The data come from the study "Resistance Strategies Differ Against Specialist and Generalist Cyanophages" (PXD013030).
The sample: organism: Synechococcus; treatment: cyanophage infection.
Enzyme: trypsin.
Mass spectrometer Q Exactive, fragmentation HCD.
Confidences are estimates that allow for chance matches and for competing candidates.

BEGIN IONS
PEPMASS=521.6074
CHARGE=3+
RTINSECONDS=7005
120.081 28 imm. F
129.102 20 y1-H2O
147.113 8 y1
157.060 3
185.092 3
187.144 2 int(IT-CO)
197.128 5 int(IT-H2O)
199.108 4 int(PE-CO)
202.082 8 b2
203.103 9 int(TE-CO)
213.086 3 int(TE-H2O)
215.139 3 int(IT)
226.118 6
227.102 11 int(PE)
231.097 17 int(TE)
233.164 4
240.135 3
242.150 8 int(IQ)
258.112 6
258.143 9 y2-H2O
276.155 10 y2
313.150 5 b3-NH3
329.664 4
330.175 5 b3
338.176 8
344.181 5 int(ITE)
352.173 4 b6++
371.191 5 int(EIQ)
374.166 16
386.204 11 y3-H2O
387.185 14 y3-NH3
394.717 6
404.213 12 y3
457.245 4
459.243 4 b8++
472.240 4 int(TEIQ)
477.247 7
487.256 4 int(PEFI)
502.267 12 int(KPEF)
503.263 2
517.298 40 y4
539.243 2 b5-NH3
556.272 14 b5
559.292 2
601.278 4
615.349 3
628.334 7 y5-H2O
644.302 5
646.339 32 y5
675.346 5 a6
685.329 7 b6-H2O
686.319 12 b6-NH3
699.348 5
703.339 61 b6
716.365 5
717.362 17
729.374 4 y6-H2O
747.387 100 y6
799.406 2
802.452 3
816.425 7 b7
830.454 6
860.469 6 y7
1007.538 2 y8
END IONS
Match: SNKPEFITEIQEK
Reliability: 0.99
Modified residues: none
Molecular formula: C69H111N17O24
Precursor mass error: +1.0 ppm
Backbone bonds with an ion: 10 of 12
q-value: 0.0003
Residues the ladder does not order: S1-N2, P4-E5